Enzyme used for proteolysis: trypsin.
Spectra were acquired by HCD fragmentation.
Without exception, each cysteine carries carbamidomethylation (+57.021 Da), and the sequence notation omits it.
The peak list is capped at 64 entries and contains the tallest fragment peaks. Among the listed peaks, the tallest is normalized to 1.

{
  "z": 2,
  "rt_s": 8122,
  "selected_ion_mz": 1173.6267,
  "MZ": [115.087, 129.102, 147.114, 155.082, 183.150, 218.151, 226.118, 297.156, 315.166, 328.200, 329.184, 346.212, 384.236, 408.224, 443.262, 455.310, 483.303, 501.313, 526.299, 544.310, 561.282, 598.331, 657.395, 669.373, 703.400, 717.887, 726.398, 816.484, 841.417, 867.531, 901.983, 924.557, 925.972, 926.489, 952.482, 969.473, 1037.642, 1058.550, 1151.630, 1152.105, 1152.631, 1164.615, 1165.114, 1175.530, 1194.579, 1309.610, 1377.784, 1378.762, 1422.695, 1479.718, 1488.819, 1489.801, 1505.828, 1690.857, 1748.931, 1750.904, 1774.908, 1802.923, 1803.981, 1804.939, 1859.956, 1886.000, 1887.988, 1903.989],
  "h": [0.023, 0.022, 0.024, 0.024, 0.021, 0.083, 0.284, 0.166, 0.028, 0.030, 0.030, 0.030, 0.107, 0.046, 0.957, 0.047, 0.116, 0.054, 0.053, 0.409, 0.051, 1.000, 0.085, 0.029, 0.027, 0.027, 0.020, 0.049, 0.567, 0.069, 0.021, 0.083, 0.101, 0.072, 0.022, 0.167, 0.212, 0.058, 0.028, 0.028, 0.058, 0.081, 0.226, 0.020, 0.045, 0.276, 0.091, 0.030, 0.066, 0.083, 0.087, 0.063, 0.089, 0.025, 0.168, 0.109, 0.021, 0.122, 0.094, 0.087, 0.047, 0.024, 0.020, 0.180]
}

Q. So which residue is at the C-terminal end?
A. Residue: lysine (K).

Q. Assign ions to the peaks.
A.
b5 598.33
y4 443.26
b8 841.42
y5 544.31
int(QP) 226.12
b13 1309.61
parent-NH3++ 1165.11
y10 1037.64
b19 1903.99
y18 1748.93
b9 969.47
int(PQA) 297.16
b18 1802.92
b4 483.30
b3 384.24
y14 1377.78
y15 1505.83
y15-NH3 1488.82
y6 657.40
y9 924.56
y2 218.15
b15 1479.72
parent-H2O++ 1164.62
y8 867.53
b14 1422.70
y5-H2O 526.30
a4 455.31
b12 1194.58
y3 346.21
y3-H2O 328.20
y3-NH3 329.18
b6 669.37
y1 147.11
int(PG) 155.08
b19-H2O 1886.00
y1-H2O 129.10
b19++ 952.48
b18++ 901.98
b7 726.40

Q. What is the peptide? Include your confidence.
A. NLRVN(deam)AGDQPGADLGPLITPQAK (prob. 0.99)

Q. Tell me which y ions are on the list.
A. y1, y2, y3, y4, y5, y6, y8, y9, y10, y14, y15 and y18.

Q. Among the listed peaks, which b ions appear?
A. b3, b4, b5, b6, b7, b8, b9, b12, b13, b14, b15, b18 and b19.

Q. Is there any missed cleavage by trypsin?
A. Missed after R3; count 1.